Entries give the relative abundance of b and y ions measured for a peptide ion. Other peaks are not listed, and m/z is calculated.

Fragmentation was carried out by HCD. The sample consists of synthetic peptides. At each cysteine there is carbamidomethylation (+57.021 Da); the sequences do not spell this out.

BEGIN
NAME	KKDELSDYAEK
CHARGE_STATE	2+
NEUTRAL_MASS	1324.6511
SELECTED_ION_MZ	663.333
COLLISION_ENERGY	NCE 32
Peak	m/z (Th)	int	assignment
1	147.11	52	y1
2	257.20	29	b2
3	276.16	28	y2
4	347.19	24	y3
5	372.22	13	b3
6	408.71	3	b7^2
7	490.24	3	b8^2
8	501.27	9	b4
9	510.26	53	y4
10	525.76	5	b9^2
11	590.28	9	b10^2
12	599.29	58	y10^2
13	614.35	15	b5
14	625.28	12	y5
15	701.38	5	b6
16	712.31	33	y6
17	816.41	29	b7
18	825.40	24	y7
19	954.44	29	y8
20	979.47	12	b8
21	1050.51	26	b9
22	1069.47	100	y9
23	1179.55	32	b10
24	1197.56	44	y10
END

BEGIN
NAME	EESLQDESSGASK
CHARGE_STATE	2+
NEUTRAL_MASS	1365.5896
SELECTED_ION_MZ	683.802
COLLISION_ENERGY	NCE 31
Peak	m/z (Th)	int	assignment
1	147.11	9	y1
2	234.14	18	y2
3	259.09	29	b2
4	305.18	5	y3
5	346.12	16	b3
6	362.20	16	y4
7	449.24	17	y5
8	454.70	8	y9^2
9	459.21	4	b4
10	511.24	4	y10^2
11	536.27	33	y6
12	554.76	3	y11^2
13	665.31	31	y7
14	780.34	100	y8
15	908.40	73	y9
16	1021.48	19	y10
17	1108.51	39	y11
END

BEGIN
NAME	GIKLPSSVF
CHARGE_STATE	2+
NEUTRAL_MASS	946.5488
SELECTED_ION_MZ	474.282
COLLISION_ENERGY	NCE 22
Peak	m/z (Th)	int	assignment
1	166.09	100	y1
2	171.11	6	b2
3	265.15	9	y2
4	299.21	2	b3
5	342.21	3	b7^2
6	352.19	1	y3
7	391.74	11	b8^2
8	412.29	11	b4
9	439.22	2	y4
10	509.34	2	b5
11	536.27	12	y5
12	596.38	3	b6
13	649.36	9	y6
14	683.41	50	b7
15	777.45	32	y7
16	782.48	77	b8
END